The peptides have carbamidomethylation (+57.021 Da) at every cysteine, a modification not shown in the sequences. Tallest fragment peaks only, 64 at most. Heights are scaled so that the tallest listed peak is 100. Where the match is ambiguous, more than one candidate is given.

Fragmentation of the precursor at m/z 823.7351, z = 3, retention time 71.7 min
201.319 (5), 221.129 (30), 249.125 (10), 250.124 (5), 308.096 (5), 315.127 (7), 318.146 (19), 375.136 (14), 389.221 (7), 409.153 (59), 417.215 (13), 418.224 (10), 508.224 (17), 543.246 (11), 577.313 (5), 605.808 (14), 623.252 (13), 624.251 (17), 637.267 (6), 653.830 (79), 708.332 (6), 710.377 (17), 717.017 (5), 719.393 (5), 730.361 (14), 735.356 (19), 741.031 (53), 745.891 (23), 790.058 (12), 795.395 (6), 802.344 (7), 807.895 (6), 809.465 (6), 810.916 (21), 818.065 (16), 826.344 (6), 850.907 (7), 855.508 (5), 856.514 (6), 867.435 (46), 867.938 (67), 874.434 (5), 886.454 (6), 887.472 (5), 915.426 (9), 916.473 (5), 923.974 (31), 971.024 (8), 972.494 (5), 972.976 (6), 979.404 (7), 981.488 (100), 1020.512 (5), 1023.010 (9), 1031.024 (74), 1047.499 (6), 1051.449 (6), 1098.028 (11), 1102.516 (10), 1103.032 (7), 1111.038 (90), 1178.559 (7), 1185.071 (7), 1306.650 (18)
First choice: TFCVDINEAIPWHRPDLEQ[Deamidated]K
Confidence: probable, 85%
Other contenders: something unlisted (outside chance, 15%)
Elemental formula: C110H165N29O34S; Calculated monoisotopic mass: 2468.1794 Da; Explained intensity: 71%; From protein: SGNH hydrolase-type esterase domain-containing protein (EDS130_LOCUS18674, A0A814M8Q7); Observed mass: 2468.183 Da; Order not shown by the fragments: T1-F2, N7-E8, P11-H13, P15-K20
Matched peaks:
201.319 5 ?
221.129 30 a2
249.125 10 b2
250.124 5 ?
308.096 5 ?
315.127 7 internal NEA
318.146 19 ?
375.136 14 internal CVD
389.221 7 ?
409.153 59 b3
417.215 13 ?
418.224 10 ?
508.224 17 b4
543.246 11 ?
577.313 5 ?
605.808 14 ?
623.252 13 b5
624.251 17 ?
637.267 6 ?
653.830 79 y10++
708.332 6 ?
710.377 17 y11++
717.017 5 ?
719.393 5 ?
730.361 14 y6
735.356 19 ?
741.031 53 y18+++
745.891 23 y12++
790.058 12 ?
795.395 6 ?
802.344 7 ?
807.895 6 ?
809.465 6 ?
810.916 21 ?
818.065 16 precursor-NH3+++
826.344 6 ?
850.907 7 ?
855.508 5 ?
856.514 6 ?
867.435 46 y14++
867.938 67 y14++ isotope
874.434 5 ?
886.454 6 y7
887.472 5 ?
915.426 9 ?
916.473 5 ?
923.974 31 y15++
971.024 8 ?
972.494 5 y16-H2O++
972.976 6 y16-NH3++
979.404 7 ?
981.488 100 y16++
1020.512 5 ?
1023.010 9 ?
1031.024 74 y17++
1047.499 6 ?
1051.449 6 ?
1098.028 11 ?
1102.516 10 y18-NH3++
1103.032 7 ?
1111.038 90 y18++
1178.559 7 ?
1185.071 7 ?
1306.650 18 y10

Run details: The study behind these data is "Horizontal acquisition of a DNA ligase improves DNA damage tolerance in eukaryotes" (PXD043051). Sampled organism(s): Adineta vaga. Sample conditions: material: whole animal soluble protein extract. Digestion was done with trypsin. Spectra were acquired on timsTOF Pro.